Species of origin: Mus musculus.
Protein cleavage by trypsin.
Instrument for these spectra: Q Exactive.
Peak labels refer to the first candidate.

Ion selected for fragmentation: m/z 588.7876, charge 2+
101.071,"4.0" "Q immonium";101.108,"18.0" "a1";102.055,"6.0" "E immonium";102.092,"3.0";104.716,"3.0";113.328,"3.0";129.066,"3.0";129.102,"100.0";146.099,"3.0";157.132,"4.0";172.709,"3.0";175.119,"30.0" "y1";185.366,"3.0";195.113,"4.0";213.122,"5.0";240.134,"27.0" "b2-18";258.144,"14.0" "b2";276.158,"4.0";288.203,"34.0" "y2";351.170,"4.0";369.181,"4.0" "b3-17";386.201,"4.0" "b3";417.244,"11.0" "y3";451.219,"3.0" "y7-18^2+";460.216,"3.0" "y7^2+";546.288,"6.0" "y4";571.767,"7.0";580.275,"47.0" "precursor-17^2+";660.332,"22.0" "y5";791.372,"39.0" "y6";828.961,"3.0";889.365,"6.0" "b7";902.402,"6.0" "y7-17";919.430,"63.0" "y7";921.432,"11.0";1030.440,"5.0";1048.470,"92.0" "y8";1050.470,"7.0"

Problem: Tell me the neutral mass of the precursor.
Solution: 1175.561 Da, where the mass equals 2 times (m/z − 1.00728).

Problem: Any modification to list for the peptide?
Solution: No, there is none to report.

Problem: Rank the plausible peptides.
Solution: KEQMNEELR, probability 99%

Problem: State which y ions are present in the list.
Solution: y1, y2, y3, y4, y5, y6, y7 and y8.

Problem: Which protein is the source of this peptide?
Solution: Potassium voltage-gated channel subfamily B member 2 (Kcnb2, A6H8H5), residues 145 to 153.

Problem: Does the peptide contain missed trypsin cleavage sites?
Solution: No cut occurred after K1, so the count is 1.

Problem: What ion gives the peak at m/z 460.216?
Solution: The signal at m/z 460.216 is annotated y7^2+: the last 7 residues (QMNEELR), charge 2+.